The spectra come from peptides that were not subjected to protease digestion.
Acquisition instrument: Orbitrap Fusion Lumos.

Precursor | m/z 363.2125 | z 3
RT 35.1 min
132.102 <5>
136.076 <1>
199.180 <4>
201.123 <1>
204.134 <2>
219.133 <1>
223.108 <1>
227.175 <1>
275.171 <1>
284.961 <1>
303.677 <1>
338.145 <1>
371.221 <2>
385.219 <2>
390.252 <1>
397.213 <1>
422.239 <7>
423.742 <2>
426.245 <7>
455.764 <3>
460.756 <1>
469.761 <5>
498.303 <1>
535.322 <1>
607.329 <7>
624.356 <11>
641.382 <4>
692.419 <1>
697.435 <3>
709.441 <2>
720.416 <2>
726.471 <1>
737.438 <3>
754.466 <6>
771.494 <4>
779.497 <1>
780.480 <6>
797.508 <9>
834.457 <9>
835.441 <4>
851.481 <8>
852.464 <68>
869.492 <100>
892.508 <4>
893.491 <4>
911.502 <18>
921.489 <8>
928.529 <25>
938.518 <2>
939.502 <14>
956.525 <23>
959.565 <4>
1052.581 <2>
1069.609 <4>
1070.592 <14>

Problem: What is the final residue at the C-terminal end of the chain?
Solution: Leucine or isoleucine [L/I].

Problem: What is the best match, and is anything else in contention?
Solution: QSRIRIDSL [0.99]

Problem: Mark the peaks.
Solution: y1 (132.102) | y2 (219.133) | y8 (959.565) | b5 (641.382) | b6 (754.466) | b7 (869.492) | b8 (956.525) | y2-H2O (201.123) | b5-NH3 (624.356) | b6-NH3 (737.438) | b7-H2O (851.481) | b7-NH3 (852.464) | b7-H2O 2+ (426.245) | b8-H2O (938.518) | b8-NH3 (939.502) | b8-H2O 2+ (469.761) | a6 (726.471) | a8 (928.529) | RID internal (385.219) | IRID internal (498.303)

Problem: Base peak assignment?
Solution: m/z 869.492 is identified as b7, representing the first 7 residues (QSRIRID), charge 1+.

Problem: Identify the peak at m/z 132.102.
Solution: The ion observed at m/z 132.102 is y1. It represents the last residue (L), charge 1+.

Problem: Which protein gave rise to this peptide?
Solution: Prelamin-A/C (LMNA, P02545), residues 294 to 302.

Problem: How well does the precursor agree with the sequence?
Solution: theoretical_mz=363.2121; error=+1.0 ppm.